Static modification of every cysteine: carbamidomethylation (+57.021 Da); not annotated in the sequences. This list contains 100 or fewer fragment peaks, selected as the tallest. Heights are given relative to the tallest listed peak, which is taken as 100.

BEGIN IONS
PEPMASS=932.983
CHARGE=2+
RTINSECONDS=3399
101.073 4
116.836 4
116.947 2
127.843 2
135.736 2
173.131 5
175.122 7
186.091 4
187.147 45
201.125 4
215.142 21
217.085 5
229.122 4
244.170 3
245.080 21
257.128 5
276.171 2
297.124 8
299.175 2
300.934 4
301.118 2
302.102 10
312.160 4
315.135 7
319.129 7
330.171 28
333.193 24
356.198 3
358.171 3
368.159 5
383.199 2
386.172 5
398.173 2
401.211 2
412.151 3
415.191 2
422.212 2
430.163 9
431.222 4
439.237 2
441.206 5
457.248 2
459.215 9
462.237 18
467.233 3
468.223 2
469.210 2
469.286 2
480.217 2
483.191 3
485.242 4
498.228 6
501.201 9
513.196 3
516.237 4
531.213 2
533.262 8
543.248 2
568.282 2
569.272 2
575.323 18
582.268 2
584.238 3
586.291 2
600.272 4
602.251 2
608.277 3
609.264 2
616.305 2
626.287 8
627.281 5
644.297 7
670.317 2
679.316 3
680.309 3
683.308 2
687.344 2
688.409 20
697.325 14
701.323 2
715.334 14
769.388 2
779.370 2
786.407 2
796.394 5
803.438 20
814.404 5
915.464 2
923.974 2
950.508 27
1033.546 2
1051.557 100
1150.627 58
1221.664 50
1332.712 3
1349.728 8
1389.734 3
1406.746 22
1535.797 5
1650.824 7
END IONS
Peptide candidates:
* TLDEGQAVTFDIIEGTR [0.99]
Modifications: none
Chemical formula: C80H129N21O30
Intensity explained: 83%
Taxon: Brochothrix thermosphacta
Order not shown by the fragments: T1-L2
Peak annotations: 101.073 -> immonium Q, 173.131 -> int VT-CO, 175.122 -> y1, 186.091 -> int GQ, 187.147 -> a2, 201.125 -> int VT, 215.142 -> b2, 217.085 -> int DE-CO, 229.122 -> int LD, 245.080 -> int DE, 257.128 -> int GQA, 276.171 -> y2, 297.124 -> int EGQ-H2O, 299.175 -> int QAV, 302.102 -> int DEG, 312.160 -> b3-H2O, 315.135 -> int EGQ, 330.171 -> b3, 333.193 -> y3, 356.198 -> int GQAV, 386.172 -> int EGQA, 401.211 -> int IEGT, 415.191 -> int LDEG, 430.163 -> int DEGQ, 431.222 -> a4, 441.206 -> b4-H2O, 459.215 -> b4, 462.237 -> y4, 498.228 -> b5-H2O, 516.237 -> b5, 575.323 -> y5, 616.305 -> a6, 626.287 -> b6-H2O, 644.297 -> b6, 687.344 -> a7, 688.409 -> y6, 697.325 -> b7-H2O, 715.334 -> b7, 786.407 -> y7-NH3, 796.394 -> b8-H2O, 803.438 -> y7, 814.404 -> b8, 915.464 -> b9, 923.974 -> precursor-H2O++, 950.508 -> y8, 1033.546 -> y9-H2O, 1051.557 -> y9, 1150.627 -> y10, 1221.664 -> y11, 1349.728 -> y12, 1406.746 -> y13, 1535.797 -> y14, 1650.824 -> y15

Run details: Recorded for this sample: material: bacterial cells; medium: meat simulation medium; time: exponential growth phase. The enzyme used for digestion was trypsin. Spectra were recorded on Q Exactive HF-X using HCD fragmentation.